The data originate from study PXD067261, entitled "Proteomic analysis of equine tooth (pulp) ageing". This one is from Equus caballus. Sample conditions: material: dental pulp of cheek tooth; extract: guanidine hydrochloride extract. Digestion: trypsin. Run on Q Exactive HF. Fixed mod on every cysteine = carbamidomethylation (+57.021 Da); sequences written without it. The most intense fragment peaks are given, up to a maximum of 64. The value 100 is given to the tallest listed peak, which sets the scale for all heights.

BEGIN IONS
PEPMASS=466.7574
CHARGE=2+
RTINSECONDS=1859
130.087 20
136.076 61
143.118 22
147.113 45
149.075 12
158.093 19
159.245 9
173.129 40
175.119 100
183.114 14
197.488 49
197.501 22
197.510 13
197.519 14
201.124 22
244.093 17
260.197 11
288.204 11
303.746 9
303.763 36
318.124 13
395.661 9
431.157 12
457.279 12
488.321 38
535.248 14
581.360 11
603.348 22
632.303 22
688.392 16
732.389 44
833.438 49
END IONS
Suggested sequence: VTEDSIIR
Match probability: 0.99
Mods: none | Elemental formula: C39H69N11O15 | Calculated mass: 931.4975 Da | Bonds covered: 6 of 7 | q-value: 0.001 | From protein: Major vault protein (MVP, F6Q698) | Species: Equus caballus | Neutral mass: 931.500 Da | Order taken from the database: S5-I6
Fragment assignments: y1-NH3 158.093; a2 173.129; y1 175.119; b2-H2O 183.114; b2 201.124; y2 288.204; y4 488.321; y5 603.348; y6 732.389; y7 833.438